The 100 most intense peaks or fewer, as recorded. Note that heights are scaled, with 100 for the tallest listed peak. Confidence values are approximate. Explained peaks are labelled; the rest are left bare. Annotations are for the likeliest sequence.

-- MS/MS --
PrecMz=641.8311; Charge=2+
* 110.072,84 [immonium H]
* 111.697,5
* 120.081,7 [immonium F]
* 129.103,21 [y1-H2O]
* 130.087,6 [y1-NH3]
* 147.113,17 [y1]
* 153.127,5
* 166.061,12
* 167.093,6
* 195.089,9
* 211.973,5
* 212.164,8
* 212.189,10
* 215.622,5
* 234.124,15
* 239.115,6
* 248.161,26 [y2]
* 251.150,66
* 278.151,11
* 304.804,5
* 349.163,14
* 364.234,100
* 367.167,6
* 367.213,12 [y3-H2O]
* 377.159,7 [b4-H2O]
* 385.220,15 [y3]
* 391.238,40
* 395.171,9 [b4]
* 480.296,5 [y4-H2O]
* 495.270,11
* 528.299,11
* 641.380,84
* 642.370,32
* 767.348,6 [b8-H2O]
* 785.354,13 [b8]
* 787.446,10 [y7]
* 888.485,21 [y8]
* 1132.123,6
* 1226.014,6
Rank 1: EAGHTAAFIHTK
Est. probability: 0.99
Modifications: none; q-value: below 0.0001; Residues whose order the peaks leave open: E1-H4, A6-F8

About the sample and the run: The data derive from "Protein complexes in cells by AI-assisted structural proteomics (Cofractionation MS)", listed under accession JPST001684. Sample: Bacillus subtilis subsp. subtilis str. 168. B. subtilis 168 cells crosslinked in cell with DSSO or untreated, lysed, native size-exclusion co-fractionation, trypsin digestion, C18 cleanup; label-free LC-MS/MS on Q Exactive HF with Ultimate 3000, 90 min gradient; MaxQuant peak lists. The sample: strain: 168. The peptides result from digestion with trypsin.